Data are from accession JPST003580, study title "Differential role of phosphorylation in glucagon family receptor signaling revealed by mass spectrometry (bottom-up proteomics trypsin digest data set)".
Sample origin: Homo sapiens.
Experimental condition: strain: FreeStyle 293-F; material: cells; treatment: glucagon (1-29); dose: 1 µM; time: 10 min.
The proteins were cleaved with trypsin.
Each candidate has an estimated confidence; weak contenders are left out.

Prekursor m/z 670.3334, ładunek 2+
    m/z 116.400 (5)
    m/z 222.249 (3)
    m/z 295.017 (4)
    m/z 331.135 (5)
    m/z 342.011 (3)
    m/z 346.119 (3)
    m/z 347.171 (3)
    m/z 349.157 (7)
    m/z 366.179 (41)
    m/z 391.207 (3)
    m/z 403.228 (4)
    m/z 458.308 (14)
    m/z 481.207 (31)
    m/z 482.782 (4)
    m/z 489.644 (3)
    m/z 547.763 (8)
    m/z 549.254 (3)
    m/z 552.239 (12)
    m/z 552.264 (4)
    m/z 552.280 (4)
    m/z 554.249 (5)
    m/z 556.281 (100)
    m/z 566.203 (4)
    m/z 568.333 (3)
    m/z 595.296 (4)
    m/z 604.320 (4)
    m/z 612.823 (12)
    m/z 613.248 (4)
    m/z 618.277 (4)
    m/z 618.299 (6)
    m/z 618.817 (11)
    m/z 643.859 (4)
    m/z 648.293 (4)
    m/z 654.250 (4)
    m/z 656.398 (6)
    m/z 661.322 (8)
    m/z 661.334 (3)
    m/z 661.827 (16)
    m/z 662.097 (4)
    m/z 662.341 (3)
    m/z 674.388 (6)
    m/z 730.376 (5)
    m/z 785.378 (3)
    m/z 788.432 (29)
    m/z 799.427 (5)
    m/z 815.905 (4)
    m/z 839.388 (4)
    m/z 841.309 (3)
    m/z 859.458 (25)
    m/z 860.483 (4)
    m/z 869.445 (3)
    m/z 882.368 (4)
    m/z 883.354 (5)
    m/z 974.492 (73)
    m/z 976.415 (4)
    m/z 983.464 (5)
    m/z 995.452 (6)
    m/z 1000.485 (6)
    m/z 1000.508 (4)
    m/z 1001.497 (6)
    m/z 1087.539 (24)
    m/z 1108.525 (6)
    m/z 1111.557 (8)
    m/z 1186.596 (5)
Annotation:
| m/z | ion |
|---|---|
| 458.308 | y4+ |
| 674.388 | y6+ +TD |
| 788.432 | y7+ +N |
| 859.458 | y8+ +A |
| 974.492 | y9+ +D |
| 1111.557 | y10+ +H |
| 556.281 | y10++ |
| 612.823 | y11++ +L |
| 366.179 | b3+ +DLH |
| 481.207 | b4+ +D |
| 552.239 | b5+ +A |
| 882.368 | b8+ +NTD |
| 995.452 | b9+ +L |
| 1108.525 | b10+ +I |
| 547.763 | y10-NH3++ |
| 604.320 | y11-NH3++ |
| 661.334 | p-H2O++ |
| 661.827 | p-NH3++ |
Match: DLHDANTDLIGR
Match confidence: confident, 99%
Lower-ranked matches: none
Modified residues: none; Chemical formula: C55H90N18O21; Calculated monoisotopic mass: 1338.6528 Da; Intensity explained: 64%; Bonds covered: 9 of 11; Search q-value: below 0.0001; Taxon: Homo sapiens; Measured neutral mass: 1338.652 Da